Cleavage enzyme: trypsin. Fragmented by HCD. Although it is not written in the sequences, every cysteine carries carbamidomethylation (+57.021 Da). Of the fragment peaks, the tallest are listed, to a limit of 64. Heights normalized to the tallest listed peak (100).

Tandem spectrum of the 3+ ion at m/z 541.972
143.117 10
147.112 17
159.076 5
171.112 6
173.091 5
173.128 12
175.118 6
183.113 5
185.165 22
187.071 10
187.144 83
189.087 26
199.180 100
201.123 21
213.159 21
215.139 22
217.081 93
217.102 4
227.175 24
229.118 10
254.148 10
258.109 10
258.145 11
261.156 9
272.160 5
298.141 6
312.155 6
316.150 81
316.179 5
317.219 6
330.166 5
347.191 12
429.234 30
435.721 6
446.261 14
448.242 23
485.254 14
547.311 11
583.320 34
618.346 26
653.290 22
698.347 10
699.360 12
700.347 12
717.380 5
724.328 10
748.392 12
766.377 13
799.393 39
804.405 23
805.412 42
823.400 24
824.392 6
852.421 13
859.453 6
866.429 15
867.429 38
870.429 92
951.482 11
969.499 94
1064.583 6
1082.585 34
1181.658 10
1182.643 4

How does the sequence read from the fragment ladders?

Neutral precursor mass: 1622.894 Da, from m/z 541.972 at charge 3+.

y ladder, read from the C-terminal end, beginning with water plus a proton (19.018):
y1 147.112: +128.094 = K
y3 317.219: +170.107 = a gap that fits A + V, or G + L/I (order open)
y4 446.261: +129.042 = E
y5 583.320: +137.059 = H
y6 698.347: +115.027 = D
y7 799.393: +101.046 = T
y8 870.429: +71.036 = A
y9 969.499: +99.070 = V
y10 1082.585: +113.086 = L/I
y11 1181.658: +99.073 = V
Remaining mass between the last y ion and MH+: 442.24 = an open gap

What the steps support is <gap 442.24>VLVATDHE<gap 170.107>K; they leave the rest open. Leu and Ile weigh the same, so both are written L.

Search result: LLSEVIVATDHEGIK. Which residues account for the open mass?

LLSE weighs 442.243, for the gap of 442.24.
GI weighs 170.106, for the gap of 170.107.
Peptide mass: 1622.888 Da (calculated).

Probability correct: 99%
Marked peaks: 147.112 y1, 159.076 EG-CO internal, 173.091 AT internal, 173.128 LS-CO internal, 183.113 LS-H2O internal, 185.165 VI-CO internal, 187.071 EG internal, 189.087 SE-CO internal, 199.180 a2, 201.123 LS internal, 213.159 VI internal, 217.081 SE internal, 227.175 b2, 229.118 EV internal, 298.141 SEV-H2O internal, 312.155 LSE-H2O internal, 316.150 SEV internal, 317.219 y3, 330.166 LSE internal, 429.234 y4-NH3, 435.721 y8^2, 446.261 y4, 485.254 y9^2, 583.320 y5, 698.347 y6, 699.360 y13^2, 799.393 y7, 852.421 y8-H2O, 870.429 y8, 951.482 y9-H2O, 969.499 y9, 1064.583 y10-H2O, 1082.585 y10, 1181.658 y11
Likely also present: IGTVTMNVGEAVTAEK (3+, m/z 540.62): 171.112 b2, 272.160 b3, 347.191 y3, 448.242 y4, 547.311 y5, 618.346 y6, 804.405 y8